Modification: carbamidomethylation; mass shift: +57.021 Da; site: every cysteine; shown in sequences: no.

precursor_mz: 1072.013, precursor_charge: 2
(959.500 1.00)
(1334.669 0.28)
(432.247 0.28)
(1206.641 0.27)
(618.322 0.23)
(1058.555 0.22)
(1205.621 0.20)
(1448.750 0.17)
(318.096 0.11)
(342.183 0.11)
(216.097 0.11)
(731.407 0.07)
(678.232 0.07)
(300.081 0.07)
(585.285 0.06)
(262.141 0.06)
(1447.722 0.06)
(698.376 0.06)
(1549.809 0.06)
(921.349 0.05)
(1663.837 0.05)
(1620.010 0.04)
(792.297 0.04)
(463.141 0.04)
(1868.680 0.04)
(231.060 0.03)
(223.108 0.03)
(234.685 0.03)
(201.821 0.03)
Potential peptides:
  DDSYNTLEFVPMLWGIDK, probability 90%
Explained intensity: 79%
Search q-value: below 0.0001
From protein: Asl1-like glycosyl hydrolase catalytic domain-containing protein (SMACR_02417, A0A8S8ZEA5)
Residues: 147-164
Taxon: Sordaria macrospora
Neutral mass: 2142.011 Da
Order not fixed by the main ion series: Y4-L7, P11-M12, G15-I16, D17-K18
Ion assignments:
(959.500 1.00) "y8"
(1334.669 0.28) "y11"
(432.247 0.28) "y4"
(1206.641 0.27) "unassigned"
(618.322 0.23) "y5"
(1058.555 0.22) "y9"
(1205.621 0.20) "y10"
(1448.750 0.17) "unassigned"
(318.096 0.11) "b3"
(342.183 0.11) "internal PML"
(216.097 0.11) "internal NT"
(731.407 0.07) "y6"
(678.232 0.07) "b6-H2O"
(300.081 0.07) "b3-H2O"
(585.285 0.06) "internal PMLWG"
(262.141 0.06) "y2"
(1447.722 0.06) "unassigned"
(698.376 0.06) "unassigned"
(1549.809 0.06) "unassigned"
(921.349 0.05) "b8-NH3"
(1663.837 0.05) "unassigned"
(1620.010 0.04) "unassigned"
(792.297 0.04) "b7-NH3"
(463.141 0.04) "b4-H2O"
(1868.680 0.04) "unassigned"
(231.060 0.03) "b2"
(223.108 0.03) "unassigned"
(234.685 0.03) "unassigned"
(201.821 0.03) "unassigned"

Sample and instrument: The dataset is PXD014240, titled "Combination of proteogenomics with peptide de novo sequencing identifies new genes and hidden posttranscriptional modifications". Taxon: Sordaria macrospora. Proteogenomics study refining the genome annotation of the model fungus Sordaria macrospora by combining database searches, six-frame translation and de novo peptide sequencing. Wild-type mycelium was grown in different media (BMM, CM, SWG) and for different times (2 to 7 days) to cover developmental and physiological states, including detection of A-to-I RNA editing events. Recorded for this sample: strain: R19027 (wild type); genotype: wild type; genome: PRJNA391581; material: mycelium; time: 7 days; medium: BMM liquid medium; method: trypsin digestion, pH 8. Proteolytic enzyme: trypsin.